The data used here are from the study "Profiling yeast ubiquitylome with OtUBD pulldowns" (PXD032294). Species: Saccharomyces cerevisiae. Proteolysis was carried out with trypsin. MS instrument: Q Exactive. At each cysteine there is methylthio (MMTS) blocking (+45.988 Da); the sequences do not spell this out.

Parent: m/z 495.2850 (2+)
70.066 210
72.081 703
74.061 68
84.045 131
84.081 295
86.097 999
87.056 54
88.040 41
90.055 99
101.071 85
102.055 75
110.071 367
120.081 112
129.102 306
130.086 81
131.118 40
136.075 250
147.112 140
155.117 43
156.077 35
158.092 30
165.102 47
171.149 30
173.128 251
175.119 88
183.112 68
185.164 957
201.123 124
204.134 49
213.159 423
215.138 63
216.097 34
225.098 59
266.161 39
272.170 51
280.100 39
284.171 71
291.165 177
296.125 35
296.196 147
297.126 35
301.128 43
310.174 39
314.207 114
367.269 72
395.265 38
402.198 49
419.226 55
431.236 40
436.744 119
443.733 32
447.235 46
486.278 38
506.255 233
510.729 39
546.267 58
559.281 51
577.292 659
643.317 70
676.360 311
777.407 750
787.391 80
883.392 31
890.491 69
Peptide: VLTVASQSGK
Chance of being right: 0.99
Alternative assignments: n/a
Modifications: none | Formula: C42H76N12O15 | Bonds covered: 9 of 9 | Species: Saccharomyces cerevisiae
Annotation: y1 at 147.112, y2 at 204.134, y3 at 291.165, y4 at 419.226, y5 at 506.255, y6 at 577.292, y7 at 676.360, y8 at 777.407, y9 at 890.491, b2 at 213.159, b3 at 314.207, y1-18 at 129.102, y1-17 at 130.086, y4-17 at 402.198, y6-18 at 559.281, y9-18^2 at 436.744, b3-18 at 296.196, b4-18 at 395.265, a2 at 185.164, p-18^2 at 486.278, internal TV-28 at 173.128, internal TV-18 at 183.112, internal TV at 201.123, internal LT at 215.138, internal SQ at 216.097, imm(V) at 72.081, imm(T) at 74.061, imm(Q-17) at 84.045, imm(K-17) at 84.081, imm(L/I) at 86.097, imm(Q) at 101.071